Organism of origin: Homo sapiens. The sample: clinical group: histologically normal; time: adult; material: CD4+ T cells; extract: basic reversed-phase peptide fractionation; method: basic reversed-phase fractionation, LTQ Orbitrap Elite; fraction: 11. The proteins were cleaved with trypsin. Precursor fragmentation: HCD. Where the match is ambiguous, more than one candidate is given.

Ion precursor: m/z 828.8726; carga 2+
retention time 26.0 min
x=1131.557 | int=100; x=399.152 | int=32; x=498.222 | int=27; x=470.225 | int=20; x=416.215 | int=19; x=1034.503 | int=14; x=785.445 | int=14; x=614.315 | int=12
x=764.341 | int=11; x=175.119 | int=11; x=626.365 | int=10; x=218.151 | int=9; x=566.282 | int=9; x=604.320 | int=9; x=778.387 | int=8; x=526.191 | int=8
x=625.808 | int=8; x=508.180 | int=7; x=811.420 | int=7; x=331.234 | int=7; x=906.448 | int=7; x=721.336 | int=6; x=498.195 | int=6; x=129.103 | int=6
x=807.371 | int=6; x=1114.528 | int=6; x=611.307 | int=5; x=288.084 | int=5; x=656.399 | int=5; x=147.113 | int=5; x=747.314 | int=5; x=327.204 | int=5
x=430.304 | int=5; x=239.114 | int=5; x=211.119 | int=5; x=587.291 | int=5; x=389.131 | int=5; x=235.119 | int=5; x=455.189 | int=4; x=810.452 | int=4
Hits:
1. (carb)-DETHPGAQSSPANFR (confident)
Molecular formula: C68H101N23O26
Calculated mass: 1655.7288 Da
Intensity explained: 50%
Cleavages seen: 8 of 14
From protein: Pyrin and HIN domain-containing protein 1 (PYHIN1, Q6K0P9)
Location: 455-469
Organism: Homo sapiens
Precursor neutral mass: 1655.731 Da
Annotated peaks:
175.12 y1
604.32 y5
778.39 y7
906.45 y8
1034.50 y10
1131.56 y11
566.28 y11++
288.08 b2
389.13 b3
526.19 b4
587.29 y5-NH3
1114.53 y11-NH3
625.81 y12-H2O++
508.18 b4-H2O
498.20 a4
211.12 int. TH-CO
235.12 int. HP
239.11 int. TH